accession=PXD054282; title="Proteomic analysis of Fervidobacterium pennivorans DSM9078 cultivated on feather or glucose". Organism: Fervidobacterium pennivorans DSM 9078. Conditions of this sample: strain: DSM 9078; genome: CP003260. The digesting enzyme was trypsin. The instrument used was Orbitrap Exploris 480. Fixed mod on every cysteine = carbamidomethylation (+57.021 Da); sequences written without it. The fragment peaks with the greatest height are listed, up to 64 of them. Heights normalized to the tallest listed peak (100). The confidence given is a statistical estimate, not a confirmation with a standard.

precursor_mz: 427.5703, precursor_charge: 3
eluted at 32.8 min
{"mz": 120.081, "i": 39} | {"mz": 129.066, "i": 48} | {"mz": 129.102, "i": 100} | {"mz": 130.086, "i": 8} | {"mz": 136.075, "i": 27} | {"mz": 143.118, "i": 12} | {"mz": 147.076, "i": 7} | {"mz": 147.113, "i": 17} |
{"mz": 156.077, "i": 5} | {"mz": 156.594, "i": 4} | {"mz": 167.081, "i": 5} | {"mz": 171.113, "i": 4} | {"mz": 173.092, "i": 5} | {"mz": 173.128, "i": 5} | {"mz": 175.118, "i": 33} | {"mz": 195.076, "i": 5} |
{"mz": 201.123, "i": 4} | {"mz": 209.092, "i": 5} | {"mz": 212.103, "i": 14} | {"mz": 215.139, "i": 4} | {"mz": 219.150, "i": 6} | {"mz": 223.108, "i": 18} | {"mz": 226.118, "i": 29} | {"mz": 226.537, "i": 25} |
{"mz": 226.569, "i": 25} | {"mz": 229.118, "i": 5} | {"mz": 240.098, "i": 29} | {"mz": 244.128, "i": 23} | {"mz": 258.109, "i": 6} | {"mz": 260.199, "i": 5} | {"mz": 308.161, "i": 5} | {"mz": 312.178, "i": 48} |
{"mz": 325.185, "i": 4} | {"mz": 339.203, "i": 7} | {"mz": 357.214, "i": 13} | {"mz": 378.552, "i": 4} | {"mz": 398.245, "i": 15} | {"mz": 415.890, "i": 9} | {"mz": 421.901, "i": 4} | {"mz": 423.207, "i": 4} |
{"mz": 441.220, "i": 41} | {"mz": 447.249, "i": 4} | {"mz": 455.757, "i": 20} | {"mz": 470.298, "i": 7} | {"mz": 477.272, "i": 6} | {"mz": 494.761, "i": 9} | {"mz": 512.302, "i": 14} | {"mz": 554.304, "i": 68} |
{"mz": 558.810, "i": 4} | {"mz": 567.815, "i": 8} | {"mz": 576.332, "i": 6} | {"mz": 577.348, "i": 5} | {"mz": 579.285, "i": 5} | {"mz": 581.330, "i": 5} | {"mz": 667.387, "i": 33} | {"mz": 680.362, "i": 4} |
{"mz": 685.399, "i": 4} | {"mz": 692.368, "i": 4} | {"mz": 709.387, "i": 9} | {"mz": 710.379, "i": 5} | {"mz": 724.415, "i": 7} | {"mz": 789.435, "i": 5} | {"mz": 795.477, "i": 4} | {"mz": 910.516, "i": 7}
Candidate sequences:
  EQIDKILEHR, probability 99%
PTMs: none; Molecular formula: C55H93N17O18; Calculated mass: 1279.6884 Da; Backbone bonds with an ion: 9 of 9; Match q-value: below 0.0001; Species: Fervidobacterium pennivorans; Neutral mass: 1279.689 Da; Residues whose order the peaks leave open: none
Ions assigned: 156.594 -> y2++ | 175.118 -> y1 | 240.098 -> b2-H2O | 258.109 -> b2 | 312.178 -> y2 | 357.214 -> int. IDK | 398.245 -> y6++ | 421.901 -> precursor-NH3+++ | 423.207 -> y3-H2O | 441.220 -> y3 | 447.249 -> y7-NH3++ | 455.757 -> y7++ | 470.298 -> int. IDKI | 512.302 -> y8++ | 554.304 -> y4 | 567.815 -> y9-NH3++ | 576.332 -> y9++ | 667.387 -> y5 | 709.387 -> b6-H2O | 710.379 -> b6-NH3 | 795.477 -> y6 | 910.516 -> y7